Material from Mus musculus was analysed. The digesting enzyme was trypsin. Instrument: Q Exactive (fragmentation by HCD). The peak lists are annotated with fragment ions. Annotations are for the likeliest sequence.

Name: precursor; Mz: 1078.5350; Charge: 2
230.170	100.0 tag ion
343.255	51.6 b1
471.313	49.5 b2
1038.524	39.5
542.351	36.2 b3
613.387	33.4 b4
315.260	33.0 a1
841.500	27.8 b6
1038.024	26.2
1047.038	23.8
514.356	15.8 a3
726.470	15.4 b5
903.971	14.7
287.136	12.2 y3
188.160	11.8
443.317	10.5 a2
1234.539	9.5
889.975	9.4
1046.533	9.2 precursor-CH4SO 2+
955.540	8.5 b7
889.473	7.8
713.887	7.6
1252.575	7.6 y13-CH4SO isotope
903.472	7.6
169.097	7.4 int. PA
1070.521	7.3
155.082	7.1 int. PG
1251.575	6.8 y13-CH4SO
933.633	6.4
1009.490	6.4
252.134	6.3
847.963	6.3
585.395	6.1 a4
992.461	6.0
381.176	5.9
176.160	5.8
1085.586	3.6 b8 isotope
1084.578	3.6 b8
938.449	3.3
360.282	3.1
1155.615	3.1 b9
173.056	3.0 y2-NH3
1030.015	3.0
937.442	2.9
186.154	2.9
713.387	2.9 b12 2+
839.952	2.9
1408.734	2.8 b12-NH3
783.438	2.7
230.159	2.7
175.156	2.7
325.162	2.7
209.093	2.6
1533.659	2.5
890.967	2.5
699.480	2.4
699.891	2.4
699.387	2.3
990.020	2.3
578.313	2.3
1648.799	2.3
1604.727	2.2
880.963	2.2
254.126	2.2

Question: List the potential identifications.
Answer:
1) (tmt)-LQAALDNEAGGRPAM(ox)EPGN	98%

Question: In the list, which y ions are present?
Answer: y3.

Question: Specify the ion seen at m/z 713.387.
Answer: It is b12 2+ at m/z 713.387: the first 12 residues (LQAALDNEAGGR), charge 2+.